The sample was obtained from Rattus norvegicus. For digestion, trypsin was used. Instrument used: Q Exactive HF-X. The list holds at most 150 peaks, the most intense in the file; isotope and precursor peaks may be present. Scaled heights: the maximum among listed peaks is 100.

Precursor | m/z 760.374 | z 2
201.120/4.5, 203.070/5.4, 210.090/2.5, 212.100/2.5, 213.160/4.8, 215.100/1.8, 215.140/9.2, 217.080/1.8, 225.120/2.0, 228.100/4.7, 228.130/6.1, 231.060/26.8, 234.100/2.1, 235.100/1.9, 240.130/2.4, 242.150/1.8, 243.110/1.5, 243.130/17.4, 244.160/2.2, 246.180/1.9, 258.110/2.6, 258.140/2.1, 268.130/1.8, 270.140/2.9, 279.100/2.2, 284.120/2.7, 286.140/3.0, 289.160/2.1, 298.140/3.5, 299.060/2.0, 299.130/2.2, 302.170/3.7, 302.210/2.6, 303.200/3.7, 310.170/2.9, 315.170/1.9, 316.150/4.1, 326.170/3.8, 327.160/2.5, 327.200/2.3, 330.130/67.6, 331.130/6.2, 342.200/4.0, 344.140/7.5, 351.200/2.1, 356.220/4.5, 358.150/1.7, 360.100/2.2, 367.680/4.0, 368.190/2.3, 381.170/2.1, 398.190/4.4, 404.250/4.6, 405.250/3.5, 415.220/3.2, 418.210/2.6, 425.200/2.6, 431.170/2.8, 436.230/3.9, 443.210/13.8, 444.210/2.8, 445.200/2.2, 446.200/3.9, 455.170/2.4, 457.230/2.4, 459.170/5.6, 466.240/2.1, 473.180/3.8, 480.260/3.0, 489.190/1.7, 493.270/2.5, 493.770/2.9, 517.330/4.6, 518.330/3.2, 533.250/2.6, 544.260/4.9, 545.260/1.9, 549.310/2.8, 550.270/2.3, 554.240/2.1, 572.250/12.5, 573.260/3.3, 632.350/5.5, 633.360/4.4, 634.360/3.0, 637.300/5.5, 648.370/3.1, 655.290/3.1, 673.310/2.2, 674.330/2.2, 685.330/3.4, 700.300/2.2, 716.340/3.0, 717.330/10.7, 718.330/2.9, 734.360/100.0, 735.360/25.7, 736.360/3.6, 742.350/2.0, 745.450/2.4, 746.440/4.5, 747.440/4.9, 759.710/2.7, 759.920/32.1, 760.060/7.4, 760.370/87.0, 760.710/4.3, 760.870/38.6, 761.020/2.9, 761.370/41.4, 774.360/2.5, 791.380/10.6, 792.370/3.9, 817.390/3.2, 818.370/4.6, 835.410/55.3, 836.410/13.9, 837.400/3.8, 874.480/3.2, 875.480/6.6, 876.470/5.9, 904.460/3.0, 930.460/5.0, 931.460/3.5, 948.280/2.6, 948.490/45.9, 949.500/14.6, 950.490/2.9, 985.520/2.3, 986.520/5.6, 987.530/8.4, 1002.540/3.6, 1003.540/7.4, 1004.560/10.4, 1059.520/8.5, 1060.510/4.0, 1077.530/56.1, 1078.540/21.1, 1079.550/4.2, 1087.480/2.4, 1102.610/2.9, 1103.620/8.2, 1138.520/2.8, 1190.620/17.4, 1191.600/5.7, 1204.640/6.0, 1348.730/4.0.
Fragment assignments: 203.070 -> a2 | 213.160 -> int. VI | 215.100 -> int. DV | 215.140 -> int. LT | 231.060 -> b2 | 268.130 -> int. TPS-H2O | 286.140 -> int. TPS | 289.160 -> y2 | 330.130 -> b3 | 331.130 -> b3 13C | 342.200 -> int. VIE | 356.220 -> int. IEL | 367.680 -> y6++ | 415.220 -> a4 | 418.210 -> y7++ | 425.200 -> b4-H2O | 436.230 -> y3 | 443.210 -> b4 | 444.210 -> b4 13C | 446.200 -> int. PSNF | 457.230 -> int. DVIE | 466.240 -> y8-NH3++ | 533.250 -> y4-NH3 | 544.260 -> a5 | 545.260 -> a5 13C | 550.270 -> y4 | 554.240 -> b5-H2O | 572.250 -> b5 | 637.300 -> y5 | 685.330 -> b6 | 716.340 -> y6-H2O | 717.330 -> y6-NH3 | 718.330 -> y6-NH3 13C | 734.360 -> y6 | 735.360 -> y6 13C | 736.360 -> y6 13C2 | 760.370 -> prec++ | 760.870 -> prec++ 13C | 761.370 -> prec++ 13C2 | 817.390 -> y7-H2O | 818.370 -> y7-NH3 | 835.410 -> y7 | 836.410 -> y7 13C | 930.460 -> y8-H2O | 931.460 -> y8-H2O 13C | 948.490 -> y8 | 949.500 -> y8 13C | 1059.520 -> y9-H2O | 1060.510 -> y9-NH3 | 1077.530 -> y9 | 1078.540 -> y9 13C | 1079.550 -> y9 13C2 | 1190.620 -> y10
Ranking:
1) DDVIELTPSNFNR (confidence 99%)
Modifications: none | Formula: C65H102N18O24 | Matched intensity: 67% | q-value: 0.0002 | From protein: Protein disulfide-isomerase A6 (Pdia6, Q63081) | Residues: 25-37 | Protein's organism: Rattus norvegicus | Measured neutral mass: 1518.733 Da | Peptide ends: one end was not made by the enzyme